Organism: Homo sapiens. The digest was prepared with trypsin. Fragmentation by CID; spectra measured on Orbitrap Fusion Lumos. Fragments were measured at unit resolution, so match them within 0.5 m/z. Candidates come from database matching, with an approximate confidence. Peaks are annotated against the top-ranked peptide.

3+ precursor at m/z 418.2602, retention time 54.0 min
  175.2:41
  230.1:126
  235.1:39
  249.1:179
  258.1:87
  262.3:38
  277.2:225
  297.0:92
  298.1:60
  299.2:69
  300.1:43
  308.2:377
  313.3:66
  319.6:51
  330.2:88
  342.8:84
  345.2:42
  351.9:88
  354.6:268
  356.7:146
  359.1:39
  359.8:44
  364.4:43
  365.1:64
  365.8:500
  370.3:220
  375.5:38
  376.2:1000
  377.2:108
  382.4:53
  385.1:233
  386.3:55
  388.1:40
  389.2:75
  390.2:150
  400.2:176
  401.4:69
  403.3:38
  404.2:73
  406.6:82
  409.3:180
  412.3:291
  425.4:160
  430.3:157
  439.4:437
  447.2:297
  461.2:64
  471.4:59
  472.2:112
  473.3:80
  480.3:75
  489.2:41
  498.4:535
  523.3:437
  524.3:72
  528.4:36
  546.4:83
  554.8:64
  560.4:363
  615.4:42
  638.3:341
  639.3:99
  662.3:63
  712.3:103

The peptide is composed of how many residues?
It contains 7 residues.

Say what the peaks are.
{"a3": 230.1, "b3": 258.1, "b4^2": 308.2, "b5-H2O^2": 356.7, "b5^2": 365.8, "y5^3": 370.3, "y1": 376.2, "y1 iso1": 377.2, "precursor-H2O^3": 412.3, "b6-H2O^2": 430.3, "b6^2": 439.4, "y4^2": 498.4, "y2": 523.3, "y2 iso1": 524.3, "y5^2": 554.8, "b4": 615.4, "y3": 638.3, "y3 iso1": 639.3, "b5-H2O": 712.3}

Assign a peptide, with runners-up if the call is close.
SGLK(+229.16)DFK(+229.16)
Conf.: 98%
Next best: none in contention

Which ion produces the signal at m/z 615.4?
The peak at m/z 615.4 is assigned to b4, which represents the first 4 residues (SGLK), charge 1+.

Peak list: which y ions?
y1, y2, y3, y4 and y5.

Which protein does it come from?
RANBP2-like and GRIP domain-containing protein 1 (RGPD1, P0DJD0), residues 1184 to 1190 (not unique: other genes encoding it, 6).